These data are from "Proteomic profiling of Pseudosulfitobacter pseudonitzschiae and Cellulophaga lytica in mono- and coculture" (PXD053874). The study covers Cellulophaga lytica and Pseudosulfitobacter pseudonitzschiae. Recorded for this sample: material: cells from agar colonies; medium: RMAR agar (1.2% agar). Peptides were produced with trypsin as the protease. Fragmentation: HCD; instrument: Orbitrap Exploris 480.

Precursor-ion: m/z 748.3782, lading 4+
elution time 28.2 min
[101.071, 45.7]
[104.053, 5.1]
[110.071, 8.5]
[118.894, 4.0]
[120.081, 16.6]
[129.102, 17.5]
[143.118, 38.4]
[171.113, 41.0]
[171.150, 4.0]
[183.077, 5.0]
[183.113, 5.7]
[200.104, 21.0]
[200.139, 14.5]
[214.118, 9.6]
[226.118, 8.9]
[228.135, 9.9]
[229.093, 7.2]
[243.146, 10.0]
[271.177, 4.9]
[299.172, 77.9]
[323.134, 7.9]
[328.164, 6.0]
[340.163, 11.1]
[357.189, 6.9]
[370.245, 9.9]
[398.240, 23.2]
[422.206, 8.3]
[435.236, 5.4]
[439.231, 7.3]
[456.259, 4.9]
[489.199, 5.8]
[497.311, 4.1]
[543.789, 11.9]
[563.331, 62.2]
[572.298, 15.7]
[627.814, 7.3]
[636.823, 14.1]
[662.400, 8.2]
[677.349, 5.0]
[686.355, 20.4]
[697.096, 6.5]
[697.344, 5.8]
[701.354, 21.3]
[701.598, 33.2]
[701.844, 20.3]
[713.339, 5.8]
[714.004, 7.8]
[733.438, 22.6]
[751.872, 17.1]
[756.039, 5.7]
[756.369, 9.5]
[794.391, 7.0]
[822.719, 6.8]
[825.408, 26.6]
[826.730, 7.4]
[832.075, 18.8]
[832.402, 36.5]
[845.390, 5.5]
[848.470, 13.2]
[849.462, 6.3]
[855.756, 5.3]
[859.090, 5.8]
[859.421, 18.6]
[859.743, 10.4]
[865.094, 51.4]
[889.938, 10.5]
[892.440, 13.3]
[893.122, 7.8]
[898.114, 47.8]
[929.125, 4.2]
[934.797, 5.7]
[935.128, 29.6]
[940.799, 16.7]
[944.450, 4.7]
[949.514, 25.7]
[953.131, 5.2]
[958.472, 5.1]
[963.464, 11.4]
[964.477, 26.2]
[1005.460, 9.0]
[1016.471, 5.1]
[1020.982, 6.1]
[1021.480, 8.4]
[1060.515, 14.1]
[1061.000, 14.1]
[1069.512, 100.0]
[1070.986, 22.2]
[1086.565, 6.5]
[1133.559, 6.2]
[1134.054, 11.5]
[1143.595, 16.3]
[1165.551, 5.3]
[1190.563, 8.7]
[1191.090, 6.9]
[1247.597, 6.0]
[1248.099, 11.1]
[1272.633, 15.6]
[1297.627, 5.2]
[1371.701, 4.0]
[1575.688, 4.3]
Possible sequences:
* VAQVVNNKPDFEFMVEGHTDAVPYRK 99%
Modified residues: none
Chemical formula: C134H204N36O40S
Explained intensity: 75%
Bond coverage: 22 of 25
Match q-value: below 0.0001
Protein: OmpA/MotB domain protein (Celly_2774, F0RB14)
Position in protein: 180-205
Residues whose order the peaks leave open: P23-K26
Marked peaks: 101.07: imm(Q); 104.05: imm(M); 110.07: imm(H); 120.08: imm(F); 129.10: y1-H2O; 143.12: a2; 171.11: b2; 200.10: int(AQ); 200.14: int(QV-CO); 214.12: int(VN); 228.14: int(QV); 229.09: int(NN); 243.15: int(NK); 271.18: a3; 299.17: b3; 328.16: int(VNN); 357.19: int(NNK); 370.25: a4; 398.24: b4; 456.26: int(VNNK); 489.20: int(PDFE); 497.31: b5; 543.79: y9++; 563.33: y4; 572.30: y10++; 627.81: y11-H2O++; 636.82: y11++; 662.40: y5; 677.35: y12-H2O++; 686.36: y12++; 713.34: y18+++; 733.44: y6; 751.87: y13++; 756.04: y19+++; 756.37: y19+++ M+1; 825.41: y14++; 832.08: y21+++; 832.40: y21+++ M+1; 848.47: y7; 865.09: y22+++; 889.94: y15++; 898.11: y23+++; 940.80: y24+++; 944.45: b17-NH3++; 949.51: y8; 963.46: y16++; 964.48: y25+++; 1020.98: y17++; 1021.48: b18++; 1060.52: y18-H2O++; 1061.00: y18-NH3++; 1069.51: y18++; 1086.57: y9; 1133.56: y19++; 1134.05: y19++ M+1; 1143.60: y10; 1190.56: y20++; 1247.60: y21++; 1248.10: y21++ M+1; 1272.63: y11; 1371.70: y12